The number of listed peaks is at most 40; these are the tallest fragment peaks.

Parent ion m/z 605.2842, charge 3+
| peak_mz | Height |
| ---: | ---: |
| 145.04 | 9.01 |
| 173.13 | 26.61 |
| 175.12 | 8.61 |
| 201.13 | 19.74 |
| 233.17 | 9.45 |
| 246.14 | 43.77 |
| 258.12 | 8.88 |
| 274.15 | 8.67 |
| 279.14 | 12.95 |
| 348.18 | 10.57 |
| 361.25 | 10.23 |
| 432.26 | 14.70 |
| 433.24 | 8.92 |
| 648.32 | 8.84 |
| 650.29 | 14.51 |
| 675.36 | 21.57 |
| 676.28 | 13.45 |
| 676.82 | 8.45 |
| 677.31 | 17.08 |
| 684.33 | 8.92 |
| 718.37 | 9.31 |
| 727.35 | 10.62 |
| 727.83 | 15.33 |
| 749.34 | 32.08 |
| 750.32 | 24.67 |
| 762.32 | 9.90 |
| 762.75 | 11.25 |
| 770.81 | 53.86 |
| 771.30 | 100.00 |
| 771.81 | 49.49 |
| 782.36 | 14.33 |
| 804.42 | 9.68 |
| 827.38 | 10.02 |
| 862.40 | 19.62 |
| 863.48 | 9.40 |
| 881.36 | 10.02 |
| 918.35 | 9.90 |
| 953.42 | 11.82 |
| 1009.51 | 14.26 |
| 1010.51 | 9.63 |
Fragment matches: 175.12 y1 | 246.14 a2 | 274.15 y2 or b2 | 361.25 b3 | 432.26 y4 | 675.36 y7 | 677.31 y13++ | 684.33 b6 | 727.83 y14++ | 770.81 b15++ or y15++ | 804.42 y8 | 827.38 y16++ | 918.35 y9
ID: C(cam)LSTAELVNEGGEGTVR, carrying a sodium ion in place of a proton (+21.982 Da) at an undetermined site
Confidence in the match: 90%
Taxon: Trichodesmium erythraeum

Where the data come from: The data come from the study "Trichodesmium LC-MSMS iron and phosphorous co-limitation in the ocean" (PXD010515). Organism: Trichodesmium erythraeum IMS101. The sample: strain: IMS101. Digested with trypsin. Measured on Orbitrap Fusion. MS2 resolution: low (0.5 m/z tolerance).